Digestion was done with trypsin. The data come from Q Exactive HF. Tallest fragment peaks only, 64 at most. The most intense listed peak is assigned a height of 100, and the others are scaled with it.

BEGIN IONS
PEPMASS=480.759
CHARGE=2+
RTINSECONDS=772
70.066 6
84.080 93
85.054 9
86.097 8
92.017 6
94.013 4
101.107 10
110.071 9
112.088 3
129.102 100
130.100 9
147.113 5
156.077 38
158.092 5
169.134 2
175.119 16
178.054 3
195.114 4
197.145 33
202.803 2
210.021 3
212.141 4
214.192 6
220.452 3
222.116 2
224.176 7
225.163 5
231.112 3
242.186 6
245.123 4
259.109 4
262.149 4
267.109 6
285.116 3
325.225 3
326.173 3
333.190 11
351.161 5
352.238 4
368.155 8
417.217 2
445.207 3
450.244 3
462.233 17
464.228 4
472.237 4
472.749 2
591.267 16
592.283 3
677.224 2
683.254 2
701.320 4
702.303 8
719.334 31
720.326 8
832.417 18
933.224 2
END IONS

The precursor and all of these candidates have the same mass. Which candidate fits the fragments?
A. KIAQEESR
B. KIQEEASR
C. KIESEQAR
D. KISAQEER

Choice B (KIQEEASR). Ion types: b and y; matched: 5 for A, 8 for B, 4 for C and 4 for D.

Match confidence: very strong, 99%
Peak annotations: 84.080 [immonium K-NH3], 86.097 [immonium L/I], 101.107 [a1], 112.088 [immonium R-NH3], 158.092 [y1-NH3], 175.119 [y1], 214.192 [a2], 224.176 [b2-H2O], 225.163 [b2-NH3], 242.186 [b2], 245.123 [y2-NH3], 262.149 [y2], 333.190 [y3], 351.161 [y6-H2O++], 352.238 [b3-H2O], 445.207 [y4-NH3], 462.233 [y4], 472.237 [precursor-NH3++], 591.267 [y5], 701.320 [y6-H2O], 702.303 [y6-NH3], 719.334 [y6], 832.417 [y7]